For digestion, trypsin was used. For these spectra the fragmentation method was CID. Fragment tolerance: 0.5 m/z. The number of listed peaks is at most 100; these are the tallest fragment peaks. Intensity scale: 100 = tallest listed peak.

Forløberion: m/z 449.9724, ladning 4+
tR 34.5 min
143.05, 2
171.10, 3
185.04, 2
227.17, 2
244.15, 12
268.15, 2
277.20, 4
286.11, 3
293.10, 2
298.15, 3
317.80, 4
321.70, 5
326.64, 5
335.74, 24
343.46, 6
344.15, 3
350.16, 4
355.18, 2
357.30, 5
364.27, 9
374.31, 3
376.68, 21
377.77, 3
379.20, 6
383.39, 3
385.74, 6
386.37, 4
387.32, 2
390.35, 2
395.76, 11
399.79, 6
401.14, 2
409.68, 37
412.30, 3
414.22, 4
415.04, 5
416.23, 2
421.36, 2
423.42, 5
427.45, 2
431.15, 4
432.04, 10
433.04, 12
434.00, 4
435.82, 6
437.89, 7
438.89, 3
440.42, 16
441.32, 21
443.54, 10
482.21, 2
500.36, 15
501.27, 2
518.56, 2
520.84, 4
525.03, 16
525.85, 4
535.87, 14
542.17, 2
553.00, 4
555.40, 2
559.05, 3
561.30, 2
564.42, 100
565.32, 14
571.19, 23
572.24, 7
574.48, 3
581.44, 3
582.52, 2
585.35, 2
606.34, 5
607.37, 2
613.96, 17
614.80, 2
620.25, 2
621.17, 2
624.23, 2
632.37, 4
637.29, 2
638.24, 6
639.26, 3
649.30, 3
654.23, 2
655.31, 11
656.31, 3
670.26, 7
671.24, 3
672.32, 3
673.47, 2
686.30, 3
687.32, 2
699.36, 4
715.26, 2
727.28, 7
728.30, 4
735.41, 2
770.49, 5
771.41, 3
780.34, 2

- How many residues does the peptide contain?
  The peptide is 17 residues long.

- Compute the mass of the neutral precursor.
  The neutral mass is 1795.860 Da, from (m/z − 1.00728) × 4.

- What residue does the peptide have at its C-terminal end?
  Residue: arginine (R).

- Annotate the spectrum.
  [(335.74, "b7 2+ or y5 2+"), (364.27, "b8 2+"), (376.68, "y10 3+"), (409.68, "y11 3+"), (500.36, "y8 2+"), (525.03, "y15 3+"), (535.87, "y9 2+"), (564.42, "y10 2+ or b12 2+"), (571.19, "b6"), (572.24, "b6 isotope"), (613.96, "y11 2+"), (727.28, "b8"), (728.30, "b8 isotope")]

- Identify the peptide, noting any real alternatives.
  SHSSTAVGAELSHNFPR
ID confidence: 0.99
Other possibilities: none

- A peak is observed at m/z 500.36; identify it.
  Ion: y8 2+. m/z: 500.36. Corresponds to the last 8 residues (ELSHNFPR), charge 2+.

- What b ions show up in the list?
  b6 and b8.

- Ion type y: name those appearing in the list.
  y8, y9, y10, y11 and y15.